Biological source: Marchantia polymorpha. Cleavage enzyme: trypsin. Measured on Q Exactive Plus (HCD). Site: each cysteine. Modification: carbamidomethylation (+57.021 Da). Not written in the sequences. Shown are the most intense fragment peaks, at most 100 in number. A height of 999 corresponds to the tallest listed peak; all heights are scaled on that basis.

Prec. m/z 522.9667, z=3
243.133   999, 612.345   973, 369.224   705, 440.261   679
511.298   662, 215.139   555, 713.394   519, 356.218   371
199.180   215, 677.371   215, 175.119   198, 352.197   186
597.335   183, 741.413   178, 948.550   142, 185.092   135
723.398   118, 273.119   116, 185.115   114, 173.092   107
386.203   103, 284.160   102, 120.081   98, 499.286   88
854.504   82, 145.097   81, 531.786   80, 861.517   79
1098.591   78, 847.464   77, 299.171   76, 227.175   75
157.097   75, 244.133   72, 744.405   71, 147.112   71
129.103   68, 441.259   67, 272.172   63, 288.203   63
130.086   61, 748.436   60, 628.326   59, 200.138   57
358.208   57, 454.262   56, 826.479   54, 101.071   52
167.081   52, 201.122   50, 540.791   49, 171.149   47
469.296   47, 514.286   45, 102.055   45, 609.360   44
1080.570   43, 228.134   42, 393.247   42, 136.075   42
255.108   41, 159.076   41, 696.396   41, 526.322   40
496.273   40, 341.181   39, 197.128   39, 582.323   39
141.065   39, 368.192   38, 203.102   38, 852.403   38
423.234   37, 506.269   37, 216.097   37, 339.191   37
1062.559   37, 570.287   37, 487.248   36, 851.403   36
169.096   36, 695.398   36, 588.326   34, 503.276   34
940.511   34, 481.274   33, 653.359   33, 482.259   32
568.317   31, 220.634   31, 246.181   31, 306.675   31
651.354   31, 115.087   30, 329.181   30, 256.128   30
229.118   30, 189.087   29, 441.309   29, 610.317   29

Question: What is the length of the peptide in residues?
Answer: Number of residues: 15.

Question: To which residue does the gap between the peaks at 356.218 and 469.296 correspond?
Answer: The two peaks differ by 113.078; this matches leucine or isoleucine (L/I), residue mass 113.084.

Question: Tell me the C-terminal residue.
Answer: R, arginine.

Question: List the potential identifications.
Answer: {"IELIGTNLTTAAPPR": "near certain"}

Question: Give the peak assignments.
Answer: [(102.06, "immonium E"), (141.07, "internal GT-H2O"), (145.10, "internal TA-CO"), (159.08, "internal GT"), (169.10, "internal AP"), (173.09, "internal TA"), (175.12, "y1+"), (185.09, "internal TT-H2O"), (185.12, "y3++"), (199.18, "internal LI-CO"), (200.14, "internal NL-CO"), (203.10, "internal TT"), (215.14, "a2+"), (216.10, "internal TN"), (220.63, "y4++"), (227.18, "internal LI"), (228.13, "internal NL"), (243.13, "b2+"), (255.11, "internal GTN-H2O"), (272.17, "y2+"), (273.12, "internal GTN"), (306.68, "y6++"), (329.18, "internal TNL"), (341.18, "internal TAAP"), (352.20, "y3-NH3+"), (356.22, "b3+"), (369.22, "y3+"), (386.20, "internal IGTN"), (423.23, "y4-NH3+"), (440.26, "y4+"), (441.31, "a4+"), (469.30, "b4+"), (511.30, "y5+"), (526.32, "b5+"), (540.79, "y11-H2O++"), (597.34, "y12-H2O++"), (609.36, "b6-H2O+"), (612.35, "y6+"), (713.39, "y7+"), (723.40, "b7-H2O+"), (741.41, "b7+"), (826.48, "y8+"), (854.50, "b8+"), (940.51, "y9+"), (1080.57, "y11-H2O+"), (1098.59, "y11+")]